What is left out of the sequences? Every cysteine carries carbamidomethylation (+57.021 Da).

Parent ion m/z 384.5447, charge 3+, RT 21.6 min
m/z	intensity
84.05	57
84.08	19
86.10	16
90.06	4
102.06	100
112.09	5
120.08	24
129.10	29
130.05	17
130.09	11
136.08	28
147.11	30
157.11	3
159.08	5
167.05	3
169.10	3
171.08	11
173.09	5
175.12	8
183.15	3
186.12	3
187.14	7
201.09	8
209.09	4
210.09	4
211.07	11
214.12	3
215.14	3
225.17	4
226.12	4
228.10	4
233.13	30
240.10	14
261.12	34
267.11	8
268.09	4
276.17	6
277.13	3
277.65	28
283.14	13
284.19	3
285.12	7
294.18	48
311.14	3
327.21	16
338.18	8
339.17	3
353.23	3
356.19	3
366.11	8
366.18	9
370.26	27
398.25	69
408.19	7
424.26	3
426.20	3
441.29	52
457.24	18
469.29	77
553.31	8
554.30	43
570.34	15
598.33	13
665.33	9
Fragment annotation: 84.05 (Imm-E-H2O); 84.08 (Imm-K-NH3); 86.10 (Imm-L/I); 102.06 (Imm-E); 112.09 (Imm-R-NH3); 120.08 (Imm-F); 129.10 (y(1)-H2O); 130.09 (y(1)-NH3); 136.08 (Imm-Y); 147.11 (y(1)); 173.09 (internal AE-CO); 201.09 (internal AE); 233.13 (internal PY-CO); 261.12 (internal PY); 276.17 (y(2)-H2O); 277.65 (y(4)++); 283.14 (internal YF-CO); 294.18 (y(2)); 311.14 (internal YF); 327.21 (b(3)); 370.26 (a(4)); 398.25 (b(4)); 408.19 (internal PYF); 441.29 (a(5)); 457.24 (y(3)); 469.29 (b(5)); 554.30 (y(4)); 570.34 (a(6)); 598.33 (b(6)); 665.33 (y(5)-H2O)
Best hit: RIGAAEPYFK [confident]
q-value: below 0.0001; Organism: Myxococcus xanthus; Observed mass: 1150.612 Da; Order not fixed by the main ion series: R1-G3

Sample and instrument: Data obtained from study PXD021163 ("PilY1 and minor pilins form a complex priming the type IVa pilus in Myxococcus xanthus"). Sample origin: Myxococcus xanthus DK 1622. Recorded for this sample: strain: DK1622 derivative. Protease: trypsin. Spectra were acquired on Q Exactive.